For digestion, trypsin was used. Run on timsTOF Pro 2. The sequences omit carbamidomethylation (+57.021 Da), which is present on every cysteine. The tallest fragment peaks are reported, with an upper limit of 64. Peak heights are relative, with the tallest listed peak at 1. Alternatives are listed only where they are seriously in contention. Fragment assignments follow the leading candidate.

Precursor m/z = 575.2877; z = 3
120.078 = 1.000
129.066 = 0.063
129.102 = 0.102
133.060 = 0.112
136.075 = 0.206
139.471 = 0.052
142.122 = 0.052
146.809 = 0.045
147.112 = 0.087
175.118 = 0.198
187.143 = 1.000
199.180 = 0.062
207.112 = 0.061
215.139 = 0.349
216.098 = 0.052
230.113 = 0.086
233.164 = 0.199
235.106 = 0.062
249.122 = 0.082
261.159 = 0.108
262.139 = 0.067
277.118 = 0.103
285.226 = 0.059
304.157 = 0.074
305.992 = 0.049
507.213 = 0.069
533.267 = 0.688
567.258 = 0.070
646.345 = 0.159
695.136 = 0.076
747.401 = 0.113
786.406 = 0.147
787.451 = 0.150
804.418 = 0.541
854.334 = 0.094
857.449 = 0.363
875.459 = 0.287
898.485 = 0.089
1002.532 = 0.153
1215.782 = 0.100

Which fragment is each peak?
  175.118 y1+
  304.157 y2+
  533.267 y4+
  646.345 y5+
  747.401 y6+
  804.418 y7+
  875.459 y8+
  215.139 b2+
  786.406 y7-H2O+
  857.449 y8-H2O+
  187.143 a2+
  129.066 internal AG
  230.113 internal TQ
  233.164 internal IF-CO
  249.122 internal FE-CO
  261.159 internal IF
  277.118 internal FE
  120.078 immonium F

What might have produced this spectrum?
TIFEETQAGTITQER
Confidence: 0.99

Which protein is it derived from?
Obg-like ATPase 1 (GSPATT00020565001, A0DV36), residues 266 to 280 (not unique: other genes encoding it, 1).

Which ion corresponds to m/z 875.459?
The peak at m/z 875.459 belongs to y8+, i.e. the last 8 residues (AGTITQER), charge 1+.